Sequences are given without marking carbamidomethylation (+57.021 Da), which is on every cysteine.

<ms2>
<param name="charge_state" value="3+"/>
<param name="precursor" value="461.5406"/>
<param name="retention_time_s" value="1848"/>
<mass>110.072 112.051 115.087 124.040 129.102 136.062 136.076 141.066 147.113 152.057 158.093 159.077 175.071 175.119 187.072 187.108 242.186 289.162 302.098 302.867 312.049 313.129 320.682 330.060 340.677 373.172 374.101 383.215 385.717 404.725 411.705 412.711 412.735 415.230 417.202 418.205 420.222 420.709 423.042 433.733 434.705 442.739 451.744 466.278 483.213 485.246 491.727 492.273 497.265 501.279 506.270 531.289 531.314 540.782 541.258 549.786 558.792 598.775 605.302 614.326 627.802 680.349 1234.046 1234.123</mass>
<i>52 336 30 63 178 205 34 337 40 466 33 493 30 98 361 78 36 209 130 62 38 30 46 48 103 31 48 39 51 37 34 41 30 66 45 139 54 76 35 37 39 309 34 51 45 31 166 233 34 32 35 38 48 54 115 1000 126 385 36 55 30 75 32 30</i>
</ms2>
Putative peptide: GEDVNRT[+79.9663]LEGGR
Conf.: firm
Modifications: phosphorylation on T7
Calculated monoisotopic mass: 1381.5987 Da
Mass error: +0.9 ppm
Share of listed intensity explained: 54%
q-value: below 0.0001
Protein's organism: Homo sapiens
Precursor neutral mass: 1381.600 Da
Order not shown by the fragments: G1-E2, R6-T7
Assignments: 549.79 is y10-H3PO4 2+; 159.08 is a2; 598.78 is y10 2+; 187.07 is b2; 442.74 is y8-H3PO4 2+; 492.27 is y9-H3PO4 2+; 289.16 is y3; 491.73 is y8 2+; 418.21 is y4; 302.10 is b3; 541.26 is y9 2+; 175.12 is y1; 614.33 is y6-H3PO4; 385.72 is y7-H3PO4 2+; 483.21 is b8 2+; 434.71 is y7 2+; 531.29 is y5; 158.09 is y1-NH3; 485.25 is DVNR internal

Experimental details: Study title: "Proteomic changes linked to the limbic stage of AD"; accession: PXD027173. The sample was sourced from Homo sapiens. Sample details: material: brain tissue, entorhinal cortex; clinical group: Alzheimer's disease (Braak stage III-IV); extract: Fe(III)-IMAC phosphopeptide enrichment. Proteolysis was carried out with trypsin. Note that the data were acquired on Q Exactive HF with HCD fragmentation.